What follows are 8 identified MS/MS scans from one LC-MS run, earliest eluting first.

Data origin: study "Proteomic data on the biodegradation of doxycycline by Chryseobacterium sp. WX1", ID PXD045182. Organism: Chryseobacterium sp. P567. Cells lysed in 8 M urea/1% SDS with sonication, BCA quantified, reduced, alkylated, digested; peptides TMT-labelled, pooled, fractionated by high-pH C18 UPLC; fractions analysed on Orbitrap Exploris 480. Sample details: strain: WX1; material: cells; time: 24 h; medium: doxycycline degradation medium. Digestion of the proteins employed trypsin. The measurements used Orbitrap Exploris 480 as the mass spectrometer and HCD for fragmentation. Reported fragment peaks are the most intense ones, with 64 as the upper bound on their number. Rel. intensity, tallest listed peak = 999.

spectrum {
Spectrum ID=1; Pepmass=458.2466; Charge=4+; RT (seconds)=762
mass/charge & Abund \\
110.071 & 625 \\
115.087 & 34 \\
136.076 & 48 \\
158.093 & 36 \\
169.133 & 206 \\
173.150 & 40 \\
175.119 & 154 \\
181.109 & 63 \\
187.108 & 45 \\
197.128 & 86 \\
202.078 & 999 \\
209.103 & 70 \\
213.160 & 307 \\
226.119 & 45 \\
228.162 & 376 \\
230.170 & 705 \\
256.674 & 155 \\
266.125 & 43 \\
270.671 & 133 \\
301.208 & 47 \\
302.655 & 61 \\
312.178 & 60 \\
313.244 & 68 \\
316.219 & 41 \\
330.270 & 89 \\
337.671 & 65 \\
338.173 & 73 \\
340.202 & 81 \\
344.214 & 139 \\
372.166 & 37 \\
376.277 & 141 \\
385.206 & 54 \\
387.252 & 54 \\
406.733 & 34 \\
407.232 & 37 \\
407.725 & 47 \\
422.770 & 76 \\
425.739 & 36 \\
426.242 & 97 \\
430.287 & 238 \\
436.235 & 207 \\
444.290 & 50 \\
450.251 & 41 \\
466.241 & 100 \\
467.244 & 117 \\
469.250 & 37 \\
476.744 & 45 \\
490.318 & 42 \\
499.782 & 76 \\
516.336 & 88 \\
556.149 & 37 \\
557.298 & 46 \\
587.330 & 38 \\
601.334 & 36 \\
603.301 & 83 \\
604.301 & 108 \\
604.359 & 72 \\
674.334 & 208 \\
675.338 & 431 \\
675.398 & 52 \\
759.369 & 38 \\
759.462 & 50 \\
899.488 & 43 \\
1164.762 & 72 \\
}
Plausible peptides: {"(tmt)-AM(ox)VGNNVSHANNK(tmt)": "confident, 99%"}
Formula: C70[13C]8H130N22[15N]2O24S
Precursor mass error: -2.5 ppm
Observed mass: 1828.957 Da
Order not shown by the fragments: M2-N6
Fragment ions: 376.28 y1; 490.32 y2; 604.36 y3; 675.40 y4; 406.73 y5²⁺; 899.49 y6; 450.25 y6²⁺; 499.78 y7²⁺; 301.21 b1; 587.33 y3-NH3; 110.07 Imm-H; 230.17 intact tag

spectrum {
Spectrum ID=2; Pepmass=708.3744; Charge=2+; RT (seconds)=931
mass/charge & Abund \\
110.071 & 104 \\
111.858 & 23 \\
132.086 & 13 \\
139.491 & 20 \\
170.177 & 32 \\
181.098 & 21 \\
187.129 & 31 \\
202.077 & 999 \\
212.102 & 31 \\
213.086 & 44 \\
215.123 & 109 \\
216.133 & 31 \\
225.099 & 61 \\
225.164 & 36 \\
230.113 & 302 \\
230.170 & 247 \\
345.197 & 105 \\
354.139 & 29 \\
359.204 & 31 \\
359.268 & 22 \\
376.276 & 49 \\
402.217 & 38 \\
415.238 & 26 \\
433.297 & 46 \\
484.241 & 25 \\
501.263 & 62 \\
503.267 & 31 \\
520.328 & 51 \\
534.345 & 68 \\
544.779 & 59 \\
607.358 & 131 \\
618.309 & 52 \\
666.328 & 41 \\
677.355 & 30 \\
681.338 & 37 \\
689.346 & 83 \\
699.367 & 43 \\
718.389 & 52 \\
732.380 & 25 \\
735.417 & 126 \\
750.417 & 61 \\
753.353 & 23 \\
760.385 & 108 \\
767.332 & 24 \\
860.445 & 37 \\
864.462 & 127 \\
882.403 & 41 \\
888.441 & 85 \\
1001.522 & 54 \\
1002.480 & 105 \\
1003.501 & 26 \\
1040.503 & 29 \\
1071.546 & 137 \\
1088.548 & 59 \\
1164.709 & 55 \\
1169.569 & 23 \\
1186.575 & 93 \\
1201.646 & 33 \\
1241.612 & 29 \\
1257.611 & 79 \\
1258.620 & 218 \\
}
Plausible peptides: {"(tmt)-DGTYSEGTK(tmt)": "fairly confident, 90%"}
Formula: C55[13C]8H100N12[15N]2O22
Precursor mass error: -0.2 ppm
Observed mass: 1414.734 Da
Order not shown by the fragments: G7-T8
Fragment ions: 376.28 y1; 534.35 y3; 750.42 y5; 1071.55 y8; 345.20 b1; 402.22 b2; 503.27 b3; 666.33 b4; 753.35 b5; 882.40 b6; 699.37 prec-H2O²⁺; 230.17 intact tag

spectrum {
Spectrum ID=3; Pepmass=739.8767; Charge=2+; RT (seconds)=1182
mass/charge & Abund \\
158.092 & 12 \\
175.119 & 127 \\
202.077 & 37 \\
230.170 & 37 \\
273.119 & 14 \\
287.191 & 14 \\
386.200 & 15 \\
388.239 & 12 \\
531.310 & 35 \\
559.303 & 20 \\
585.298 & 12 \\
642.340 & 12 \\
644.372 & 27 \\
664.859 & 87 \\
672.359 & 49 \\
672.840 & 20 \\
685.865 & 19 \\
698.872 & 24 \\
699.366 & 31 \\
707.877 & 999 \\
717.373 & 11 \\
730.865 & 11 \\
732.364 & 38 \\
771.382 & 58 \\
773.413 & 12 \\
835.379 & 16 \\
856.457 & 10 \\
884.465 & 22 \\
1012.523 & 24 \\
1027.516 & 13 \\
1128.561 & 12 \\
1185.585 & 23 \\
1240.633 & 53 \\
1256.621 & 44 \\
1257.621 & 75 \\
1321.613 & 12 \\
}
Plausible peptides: {"(tmt)-GTGNM(ox)ELQLDR": "fairly confident, 90%"}
Formula: C57[13C]4H104N17[15N]O22S
Precursor mass error: -0.6 ppm
Observed mass: 1477.739 Da
Order not shown by the fragments: G3-N4, L7-D10
Fragment ions: 175.12 y1; 644.37 y5; 773.41 y6; 287.19 b1; 388.24 b2; 559.30 b4; 835.38 b6; 158.09 y1-NH3; 273.12 y2-NH3; 386.20 y3-NH3; 856.46 y7-CH4SO; 1027.52 y9-CH4SO; 1128.56 y10-CH4SO; 642.34 b5-CH4SO; 771.38 b6-CH4SO; 884.47 b7-CH4SO; 1012.52 b8-CH4SO; 1240.63 b10-CH4SO; 531.31 a4; 707.88 prec-CH4SO²⁺; 730.87 prec-H2O²⁺; 230.17 intact tag

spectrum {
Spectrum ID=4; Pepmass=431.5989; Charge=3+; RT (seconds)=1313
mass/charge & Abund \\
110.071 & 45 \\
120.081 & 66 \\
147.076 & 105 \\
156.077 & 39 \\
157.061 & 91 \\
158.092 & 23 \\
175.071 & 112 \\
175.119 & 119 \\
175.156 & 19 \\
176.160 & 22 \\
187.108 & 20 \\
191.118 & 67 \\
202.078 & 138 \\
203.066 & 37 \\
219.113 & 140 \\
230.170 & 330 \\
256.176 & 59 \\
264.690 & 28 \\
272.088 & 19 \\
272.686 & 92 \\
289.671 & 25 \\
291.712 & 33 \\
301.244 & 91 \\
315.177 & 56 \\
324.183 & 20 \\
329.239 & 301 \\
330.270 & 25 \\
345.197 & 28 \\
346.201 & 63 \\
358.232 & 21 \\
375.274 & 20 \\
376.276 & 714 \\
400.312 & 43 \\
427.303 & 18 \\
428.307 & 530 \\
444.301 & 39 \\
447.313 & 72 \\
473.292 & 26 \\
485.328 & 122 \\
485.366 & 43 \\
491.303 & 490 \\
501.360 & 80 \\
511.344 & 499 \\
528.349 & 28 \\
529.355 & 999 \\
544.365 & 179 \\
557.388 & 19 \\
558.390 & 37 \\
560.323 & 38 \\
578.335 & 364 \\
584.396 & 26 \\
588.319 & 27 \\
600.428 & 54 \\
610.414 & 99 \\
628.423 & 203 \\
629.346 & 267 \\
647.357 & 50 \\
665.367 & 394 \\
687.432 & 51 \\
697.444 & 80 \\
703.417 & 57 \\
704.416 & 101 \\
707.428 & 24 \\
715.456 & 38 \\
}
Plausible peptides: {"(tmt)-VVTVSSDK(tmt)": "confident, 99%"}
Formula: C51[13C]8H103N11[15N]2O18
Precursor mass error: -0.3 ppm
Observed mass: 1291.775 Da
Order not shown by the fragments: none
Fragment ions: 376.28 y1; 491.30 y2; 578.34 y3; 289.67 y3²⁺; 665.37 y4; 329.24 b1; 428.31 b2; 529.36 b3; 628.42 b4; 715.46 b5; 473.29 y2-H2O; 560.32 y3-H2O; 647.36 y4-H2O; 324.18 y4-H2O²⁺; 511.34 b3-H2O; 610.41 b4-H2O; 697.44 b5-H2O; 301.24 a1; 400.31 a2; 501.36 a3; 600.43 a4; 147.08 SS-CO internal; 157.06 SS-H2O internal; 175.07 SS internal; 187.11 VS internal; 203.07 SD internal; 230.17 intact tag

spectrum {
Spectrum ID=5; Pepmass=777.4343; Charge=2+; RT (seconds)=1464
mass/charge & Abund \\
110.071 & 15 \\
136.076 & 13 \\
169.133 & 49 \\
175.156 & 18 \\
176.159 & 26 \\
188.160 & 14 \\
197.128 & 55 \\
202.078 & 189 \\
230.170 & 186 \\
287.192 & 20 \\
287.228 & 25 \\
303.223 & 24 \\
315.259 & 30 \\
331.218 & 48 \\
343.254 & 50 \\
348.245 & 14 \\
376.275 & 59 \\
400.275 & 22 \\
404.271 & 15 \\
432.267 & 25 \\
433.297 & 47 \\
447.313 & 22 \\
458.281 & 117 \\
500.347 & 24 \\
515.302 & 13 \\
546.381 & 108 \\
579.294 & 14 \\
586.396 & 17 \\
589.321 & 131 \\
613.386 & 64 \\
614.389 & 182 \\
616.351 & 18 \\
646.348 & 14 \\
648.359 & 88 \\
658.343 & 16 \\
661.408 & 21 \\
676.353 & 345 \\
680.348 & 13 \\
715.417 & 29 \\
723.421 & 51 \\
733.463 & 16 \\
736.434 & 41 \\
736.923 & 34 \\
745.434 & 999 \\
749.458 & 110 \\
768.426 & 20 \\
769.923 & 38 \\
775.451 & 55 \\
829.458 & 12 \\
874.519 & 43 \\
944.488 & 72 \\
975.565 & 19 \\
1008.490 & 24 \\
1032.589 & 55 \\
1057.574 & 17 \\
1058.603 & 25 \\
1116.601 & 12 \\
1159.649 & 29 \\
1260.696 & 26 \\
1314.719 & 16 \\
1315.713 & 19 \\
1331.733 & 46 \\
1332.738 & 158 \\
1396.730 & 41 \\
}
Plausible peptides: {"(tmt)-TTM(ox)TVNDLGK(tmt)": "fairly confident, 90%"}
Formula: C60[13C]8H118N14[15N]2O22S
Precursor mass error: +0.3 ppm
Observed mass: 1552.854 Da
Order not shown by the fragments: none
Fragment ions: 376.28 y1; 433.30 y2; 546.38 y3; 661.41 y4; 775.45 y5; 874.52 y6; 975.57 y7; 331.22 b1; 432.27 b2; 680.35 b4; 1008.49 b7; 1058.60 y8-CH4SO; 1159.65 y9-CH4SO; 515.30 b3-CH4SO; 616.35 b4-CH4SO; 715.42 b5-CH4SO; 829.46 b6-CH4SO; 944.49 b7-CH4SO; 1057.57 b8-CH4SO; 303.22 a1; 404.27 a2; 745.43 prec-CH4SO²⁺; 768.43 prec-H2O²⁺; 230.17 intact tag

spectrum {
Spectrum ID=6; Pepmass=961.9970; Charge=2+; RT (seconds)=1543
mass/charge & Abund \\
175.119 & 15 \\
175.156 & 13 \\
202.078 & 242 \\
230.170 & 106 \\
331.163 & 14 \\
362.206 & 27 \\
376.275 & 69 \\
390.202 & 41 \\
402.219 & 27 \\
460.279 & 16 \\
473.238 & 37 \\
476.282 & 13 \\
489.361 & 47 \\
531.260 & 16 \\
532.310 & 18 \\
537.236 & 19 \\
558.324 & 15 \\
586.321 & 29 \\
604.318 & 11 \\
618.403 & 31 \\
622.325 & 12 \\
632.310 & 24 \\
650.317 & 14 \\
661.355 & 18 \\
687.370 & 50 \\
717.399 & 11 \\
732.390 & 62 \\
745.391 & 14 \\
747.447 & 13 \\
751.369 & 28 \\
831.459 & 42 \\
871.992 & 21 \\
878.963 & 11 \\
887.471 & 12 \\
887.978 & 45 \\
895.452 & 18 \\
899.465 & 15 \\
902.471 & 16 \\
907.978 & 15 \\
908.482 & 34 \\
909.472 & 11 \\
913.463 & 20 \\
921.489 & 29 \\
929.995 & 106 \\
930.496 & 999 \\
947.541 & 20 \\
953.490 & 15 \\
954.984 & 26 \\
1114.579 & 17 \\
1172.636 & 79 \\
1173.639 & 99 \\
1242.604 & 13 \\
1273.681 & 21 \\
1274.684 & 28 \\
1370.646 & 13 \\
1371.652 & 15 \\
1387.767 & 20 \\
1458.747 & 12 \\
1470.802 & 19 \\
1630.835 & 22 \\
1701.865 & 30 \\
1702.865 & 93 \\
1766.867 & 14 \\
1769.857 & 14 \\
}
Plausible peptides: {"(tmt)-C(cam)M(ox)ITPEAQEEIK(tmt)": "fairly confident, 90%"}
Formula: C76[13C]8H141N17[15N]2O27S2
Precursor mass error: -5.2 ppm
Observed mass: 1921.979 Da
Order not shown by the fragments: P5-Q8
Fragment ions: 376.28 y1; 489.36 y2; 618.40 y3; 747.45 y4; 1172.64 y8; 1273.68 y9; 390.20 b1; 537.24 b2; 650.32 b3; 751.37 b4; 473.24 b2-CH4SO; 586.32 b3-CH4SO; 632.31 b3-H2O; 687.37 b4-CH4SO; 913.46 b6-CH4SO; 1370.65 b10-CH4SO; 362.21 a1; 622.33 a3; 953.49 prec-NH3²⁺; 230.17 intact tag; 1173.64 y8 M+1; 1274.68 y9 M+1; 1371.65 b10-CH4SO M+1

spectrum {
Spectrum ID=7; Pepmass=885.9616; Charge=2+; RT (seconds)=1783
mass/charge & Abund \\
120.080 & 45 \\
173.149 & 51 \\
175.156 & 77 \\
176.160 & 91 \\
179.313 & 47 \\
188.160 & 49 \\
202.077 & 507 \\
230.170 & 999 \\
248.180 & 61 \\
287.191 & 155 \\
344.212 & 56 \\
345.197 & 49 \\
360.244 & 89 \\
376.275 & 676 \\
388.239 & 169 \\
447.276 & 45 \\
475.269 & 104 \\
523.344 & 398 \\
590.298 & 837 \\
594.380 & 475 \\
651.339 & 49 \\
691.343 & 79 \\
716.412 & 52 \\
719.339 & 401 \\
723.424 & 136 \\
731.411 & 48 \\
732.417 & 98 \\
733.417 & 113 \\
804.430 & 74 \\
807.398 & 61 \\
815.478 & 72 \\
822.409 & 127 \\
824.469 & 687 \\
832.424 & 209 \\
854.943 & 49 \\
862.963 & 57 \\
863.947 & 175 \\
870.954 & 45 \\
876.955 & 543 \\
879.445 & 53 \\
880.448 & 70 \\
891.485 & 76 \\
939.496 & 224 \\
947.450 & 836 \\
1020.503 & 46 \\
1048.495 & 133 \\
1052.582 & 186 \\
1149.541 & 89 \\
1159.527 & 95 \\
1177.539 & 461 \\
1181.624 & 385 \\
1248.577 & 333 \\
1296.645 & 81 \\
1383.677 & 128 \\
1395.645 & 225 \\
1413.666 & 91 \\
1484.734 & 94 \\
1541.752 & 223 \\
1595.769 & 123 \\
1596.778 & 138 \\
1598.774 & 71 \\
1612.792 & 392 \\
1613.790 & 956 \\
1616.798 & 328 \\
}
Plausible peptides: {"(tmt)-GTSDELDTEAFK(tmt)": "confident, 99%"}
Formula: C71[13C]8H125N15[15N]2O28
Precursor mass error: -0.1 ppm
Observed mass: 1769.909 Da
Order not shown by the fragments: none
Fragment ions: 376.28 y1; 523.34 y2; 594.38 y3; 723.42 y4; 824.47 y5; 939.50 y6; 1052.58 y7; 1181.62 y8; 1296.65 y9; 1383.68 y10; 1484.73 y11; 287.19 b1; 388.24 b2; 475.27 b3; 590.30 b4; 719.34 b5; 832.42 b6; 947.45 b7; 1048.50 b8; 1177.54 b9; 1248.58 b10; 1395.65 b11; 1159.53 b9-H2O; 360.24 a2; 447.28 a3; 691.34 a5; 804.43 a6; 1020.50 a8; 1149.54 a9; 876.96 prec-H2O²⁺; 120.08 Imm-F; 230.17 intact tag

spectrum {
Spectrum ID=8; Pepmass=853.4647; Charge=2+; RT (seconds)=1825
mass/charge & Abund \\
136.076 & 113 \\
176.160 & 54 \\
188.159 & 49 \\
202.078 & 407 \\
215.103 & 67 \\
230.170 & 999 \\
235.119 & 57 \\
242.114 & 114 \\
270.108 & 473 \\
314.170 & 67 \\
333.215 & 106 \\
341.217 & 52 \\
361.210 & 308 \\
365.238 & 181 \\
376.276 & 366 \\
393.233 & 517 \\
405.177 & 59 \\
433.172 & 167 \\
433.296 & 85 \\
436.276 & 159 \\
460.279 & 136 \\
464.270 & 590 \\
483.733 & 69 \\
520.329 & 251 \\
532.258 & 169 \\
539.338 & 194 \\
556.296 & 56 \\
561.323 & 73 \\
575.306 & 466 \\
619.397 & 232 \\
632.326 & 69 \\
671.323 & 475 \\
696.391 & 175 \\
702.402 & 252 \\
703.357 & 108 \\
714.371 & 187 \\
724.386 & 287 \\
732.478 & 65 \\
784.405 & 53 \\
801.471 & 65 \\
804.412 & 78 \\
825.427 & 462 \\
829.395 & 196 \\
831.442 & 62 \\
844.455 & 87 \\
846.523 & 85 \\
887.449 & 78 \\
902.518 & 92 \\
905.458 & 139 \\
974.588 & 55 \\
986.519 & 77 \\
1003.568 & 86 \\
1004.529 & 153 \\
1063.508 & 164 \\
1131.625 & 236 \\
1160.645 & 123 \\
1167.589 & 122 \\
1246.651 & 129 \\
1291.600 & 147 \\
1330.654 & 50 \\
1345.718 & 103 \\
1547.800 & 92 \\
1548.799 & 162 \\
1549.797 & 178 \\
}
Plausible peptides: {"(tmt)-MVDGATTVYYK(tmt)": "confident, 99%"}
Formula: C72[13C]8H126N14[15N]2O22S
Precursor mass error: -0.8 ppm
Observed mass: 1704.915 Da
Order not shown by the fragments: none
Fragment ions: 376.28 y1; 539.34 y2; 702.40 y3; 801.47 y4; 902.52 y5; 1003.57 y6; 1131.63 y8; 1246.65 y9; 1345.72 y10; 361.21 b1; 460.28 b2; 575.31 b3; 632.33 b4; 804.41 b6; 905.46 b7; 1004.53 b8; 1167.59 b9; 1330.65 b10; 887.45 b7-H2O; 986.52 b8-H2O; 333.22 a1; 844.46 prec-H2O²⁺; 136.08 Imm-Y; 230.17 intact tag